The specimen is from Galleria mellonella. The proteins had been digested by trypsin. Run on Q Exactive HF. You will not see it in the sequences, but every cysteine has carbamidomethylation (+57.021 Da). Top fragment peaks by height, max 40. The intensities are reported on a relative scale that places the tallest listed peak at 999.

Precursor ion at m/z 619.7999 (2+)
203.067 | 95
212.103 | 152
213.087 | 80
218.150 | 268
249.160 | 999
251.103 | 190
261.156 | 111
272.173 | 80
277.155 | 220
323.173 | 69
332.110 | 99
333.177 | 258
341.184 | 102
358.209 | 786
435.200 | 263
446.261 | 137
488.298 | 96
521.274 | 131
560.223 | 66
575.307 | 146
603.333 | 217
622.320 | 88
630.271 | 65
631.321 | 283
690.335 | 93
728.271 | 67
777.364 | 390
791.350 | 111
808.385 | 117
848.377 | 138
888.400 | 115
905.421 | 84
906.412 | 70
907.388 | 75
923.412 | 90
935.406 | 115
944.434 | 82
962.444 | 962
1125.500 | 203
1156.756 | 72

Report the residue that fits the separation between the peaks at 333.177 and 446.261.
A residue mass of 113.084, that of leucine or isoleucine (L/I), matches the observed gap of 113.084.

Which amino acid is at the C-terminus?
Lysine, written K.

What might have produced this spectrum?
LYGQSDELDAK
Conf.: almost certain, 99%

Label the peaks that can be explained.
y2 at 218.150, y3 at 333.177, y4 at 446.261, y5 at 575.307, y6 at 690.335, y7 at 777.364, y8 at 905.421, y9 at 962.444, y10 at 1125.500, b2 at 277.155, y9-18 at 944.434, a2 at 249.160, internal-SD at 203.067, internal-SDE at 332.110

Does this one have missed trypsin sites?
It has none.

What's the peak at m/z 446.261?
Peak m/z 446.261 -> y4: the last 4 residues (LDAK), charge 1+.

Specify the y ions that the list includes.
y2, y3, y4, y5, y6, y7, y8, y9 and y10.